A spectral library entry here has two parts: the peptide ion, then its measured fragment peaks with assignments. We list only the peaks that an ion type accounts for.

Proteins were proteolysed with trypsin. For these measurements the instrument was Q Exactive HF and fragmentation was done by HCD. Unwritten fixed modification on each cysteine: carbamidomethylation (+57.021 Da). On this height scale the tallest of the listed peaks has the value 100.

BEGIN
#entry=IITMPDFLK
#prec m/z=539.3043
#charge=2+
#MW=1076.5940
mz 120.081 intensity 26 [immonium F]
mz 129.102 intensity 15 [y(1)-H2O]
mz 130.087 intensity 7 [y(1)-NH3]
mz 147.113 intensity 16 [y(1)]
mz 185.091 intensity 2 [int(PD-CO)]
mz 187.144 intensity 3 [int(IT-CO)]
mz 199.181 intensity 100 [a(2)]
mz 205.100 intensity 8 [int(TM-CO)]
mz 213.087 intensity 15 [int(PD)]
mz 215.140 intensity 3 [int(IT)]
mz 227.175 intensity 22 [b(2)]
mz 233.096 intensity 3 [int(TM)]
mz 260.198 intensity 6 [y(2)]
mz 310.212 intensity 3 [b(3)-H2O]
mz 328.224 intensity 4 [b(3)]
mz 360.155 intensity 23 [int(PDF)]
mz 390.237 intensity 7 [y(3)-NH3]
mz 407.266 intensity 9 [y(3)]
mz 505.274 intensity 4 [y(4)-NH3]
mz 522.298 intensity 2 [y(4)]
mz 619.344 intensity 34 [y(5)]
mz 750.393 intensity 5 [y(6)]
mz 851.433 intensity 21 [y(7)]
mz 964.524 intensity 3 [y(8)]
END
Est. probability: 99%

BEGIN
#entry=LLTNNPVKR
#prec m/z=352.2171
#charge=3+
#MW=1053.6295
mz 158.092 intensity 10 [y(1)-NH3]
mz 175.119 intensity 100 [y(1)]
mz 199.180 intensity 84 [a(2)]
mz 227.175 intensity 14 [b(2)]
mz 303.214 intensity 15 [y(2)]
mz 402.283 intensity 11 [y(3)]
mz 499.335 intensity 84 [y(4)]
mz 596.351 intensity 12 [y(5)-NH3]
mz 613.378 intensity 41 [y(5)]
mz 727.421 intensity 29 [y(6)]
mz 811.450 intensity 7 [y(7)-NH3]
mz 828.470 intensity 11 [y(7)]
END
Est. probability: 99%

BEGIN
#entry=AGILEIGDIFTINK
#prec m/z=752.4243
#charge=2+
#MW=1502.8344
mz 120.081 intensity 100 [immonium F]
mz 129.102 intensity 37 [y(1)-H2O]
mz 130.086 intensity 7 [y(1)-NH3]
mz 147.113 intensity 16 [y(1)]
mz 214.158 intensity 7 [a(3)]
mz 242.150 intensity 42 [b(3)]
mz 244.131 intensity 6 [y(2)-NH3]
mz 261.156 intensity 17 [y(2)]
mz 286.141 intensity 7 [int(IGD)]
mz 327.241 intensity 6 [a(4)]
mz 355.237 intensity 7 [b(4)]
mz 374.239 intensity 6 [y(3)]
mz 475.290 intensity 10 [y(4)]
mz 622.362 intensity 5 [y(5)]
mz 907.491 intensity 16 [y(8)]
mz 1020.576 intensity 12 [y(9)]
mz 1149.609 intensity 7 [y(10)]
END
Est. probability: 99%